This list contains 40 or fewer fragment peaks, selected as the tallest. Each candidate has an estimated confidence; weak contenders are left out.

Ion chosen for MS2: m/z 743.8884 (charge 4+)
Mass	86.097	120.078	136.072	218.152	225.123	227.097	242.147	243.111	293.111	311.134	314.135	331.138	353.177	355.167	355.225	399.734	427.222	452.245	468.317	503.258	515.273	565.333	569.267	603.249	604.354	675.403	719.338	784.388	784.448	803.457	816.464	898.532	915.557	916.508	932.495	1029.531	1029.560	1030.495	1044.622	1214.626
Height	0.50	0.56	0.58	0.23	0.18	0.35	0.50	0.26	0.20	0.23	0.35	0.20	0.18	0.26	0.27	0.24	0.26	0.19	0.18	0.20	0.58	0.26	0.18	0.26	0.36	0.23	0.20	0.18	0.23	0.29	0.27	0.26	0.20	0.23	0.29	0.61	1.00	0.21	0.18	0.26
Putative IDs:
1. LGLALNFSVFYYEIQNAPEQAC(+57.02)LLAK, very likely, 90%
Mods: carbamidomethylation on C22; Error: +3.1 ppm; Share of listed intensity explained: 41%; Bond coverage: 8 of 25; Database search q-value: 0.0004; From protein: 14-3-3 protein eta (YWHAH, Q04917); Position in protein: 173-198; Organism: Homo sapiens; Residues whose order the peaks leave open: L1-L5, N6-S8, V9-Q15, N16-A17, Q20-A21, C22-L24, A25-K26
Annotated peaks: y9 = 1029.531, y9^2 = 515.273, immonium F = 120.078, immonium L/I = 86.097, y5 = 604.354, y7 = 803.457, y8 = 932.495, b8 = 816.464, y11 = 1214.626, b6-17 = 565.333, int. FYYE = 603.249, y2 = 218.152, y14-17^2 = 784.388, b5 = 468.317, int. YYEI = 569.267

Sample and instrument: Species: Homo sapiens. Sample conditions: material: induced pluripotent stem cells; strain: 32R1-P32. The protease here was trypsin. Measurements were performed with TripleTOF 5600 as the instrument.